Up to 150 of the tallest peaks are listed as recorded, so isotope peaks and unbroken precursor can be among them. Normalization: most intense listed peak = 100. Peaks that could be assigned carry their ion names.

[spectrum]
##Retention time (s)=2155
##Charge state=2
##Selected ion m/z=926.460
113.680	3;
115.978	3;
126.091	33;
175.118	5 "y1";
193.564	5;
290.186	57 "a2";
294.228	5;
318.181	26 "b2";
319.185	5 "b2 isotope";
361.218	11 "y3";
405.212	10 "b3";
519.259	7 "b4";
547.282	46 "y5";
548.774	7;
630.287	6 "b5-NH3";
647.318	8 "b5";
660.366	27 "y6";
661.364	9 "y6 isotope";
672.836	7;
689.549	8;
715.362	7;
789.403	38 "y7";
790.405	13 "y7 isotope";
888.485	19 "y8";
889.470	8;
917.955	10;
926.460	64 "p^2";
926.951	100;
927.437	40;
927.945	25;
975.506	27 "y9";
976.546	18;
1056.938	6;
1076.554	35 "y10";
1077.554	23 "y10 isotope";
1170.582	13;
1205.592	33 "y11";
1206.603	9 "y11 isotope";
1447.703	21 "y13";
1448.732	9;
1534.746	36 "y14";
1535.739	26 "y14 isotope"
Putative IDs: {"(ac)-KFSNQETSVEIGESVR": "95%"}
Modifications: acetylation on the N-terminus
Chemical formula: C78H126N22O30
Calculated monoisotopic mass: 1850.9010 Da
Bond coverage: 12 of 15
Taxon: Homo sapiens
Observed mass: 1850.905 Da
Residues the ladder does not order: K1-F2, G12-E13, S14-V15

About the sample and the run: organism=Homo sapiens. The protein sample was treated with trypsin for digestion. Fragmentation method: HCD.